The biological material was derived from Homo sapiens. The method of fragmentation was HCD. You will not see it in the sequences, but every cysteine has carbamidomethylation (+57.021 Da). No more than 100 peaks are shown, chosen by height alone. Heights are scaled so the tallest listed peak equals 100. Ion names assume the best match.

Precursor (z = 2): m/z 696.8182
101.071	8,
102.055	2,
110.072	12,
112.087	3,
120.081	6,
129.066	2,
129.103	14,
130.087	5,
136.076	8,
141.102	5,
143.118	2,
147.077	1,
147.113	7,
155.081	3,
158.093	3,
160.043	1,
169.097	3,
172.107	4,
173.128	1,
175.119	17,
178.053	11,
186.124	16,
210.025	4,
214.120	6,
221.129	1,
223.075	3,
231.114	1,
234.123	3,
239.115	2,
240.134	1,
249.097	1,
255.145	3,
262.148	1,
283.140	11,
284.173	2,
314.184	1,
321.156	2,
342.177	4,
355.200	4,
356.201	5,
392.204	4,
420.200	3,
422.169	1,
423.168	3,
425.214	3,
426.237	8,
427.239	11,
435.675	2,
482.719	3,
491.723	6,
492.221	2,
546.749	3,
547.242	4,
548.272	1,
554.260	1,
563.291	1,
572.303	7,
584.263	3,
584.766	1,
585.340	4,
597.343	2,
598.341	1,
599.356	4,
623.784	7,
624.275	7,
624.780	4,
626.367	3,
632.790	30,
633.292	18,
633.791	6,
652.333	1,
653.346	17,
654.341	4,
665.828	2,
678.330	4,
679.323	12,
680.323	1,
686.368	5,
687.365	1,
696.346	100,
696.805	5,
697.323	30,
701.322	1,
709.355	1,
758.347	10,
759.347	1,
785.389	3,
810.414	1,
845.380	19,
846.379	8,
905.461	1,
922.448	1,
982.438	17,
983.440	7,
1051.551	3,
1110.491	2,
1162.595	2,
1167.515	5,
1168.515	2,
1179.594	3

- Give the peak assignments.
  y1 +R = 175.119, y2 +S = 262.148, y3 +Y = 425.214, y4 +E = 554.260, y5 +F = 701.322, y6 +G = 758.347, y7 +S = 845.380, y8 +H = 982.438, y8^2+ = 491.723, y9 +Q = 1110.491, y10 +G = 1167.515, y10^2+ = 584.263, y11^2+ +P = 632.790, b2 +GA = 129.066, b4 +PG = 283.140, y1-NH3 = 158.093, y8-H2O^2+ = 482.719, y9-H2O^2+ = 546.749, y9-NH3^2+ = 547.242, y11-H2O^2+ = 623.784, y11-NH3^2+ = 624.275, a2 = 101.071, a4 = 255.145, int. AP-CO = 141.102, int. PG = 155.081, int. AP = 169.097, int. PGQH = 420.200, Imm-E = 102.055, Imm-H = 110.072, Imm-R-NH3 = 112.087, Imm-F = 120.081, Imm-Y = 136.076, y8^2+ iso1 = 492.221, y10^2+ iso1 = 584.766, y11-NH3^2+ iso1 = 624.780, y11^2+ iso1 = 633.292, y11^2+ iso2 = 633.791, y6 iso1 = 759.347, y7 iso1 = 846.379, y8 iso1 = 983.440, y10 iso1 = 1168.515

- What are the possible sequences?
  #1 GAPGQHSGFEYSR (confident, 99%)

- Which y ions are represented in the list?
  y1, y2, y3, y4, y5, y6, y7, y8, y9, y10 and y11.

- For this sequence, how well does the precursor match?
  The calculated value is m/z 696.8182, and the resulting error is 0.0 ppm.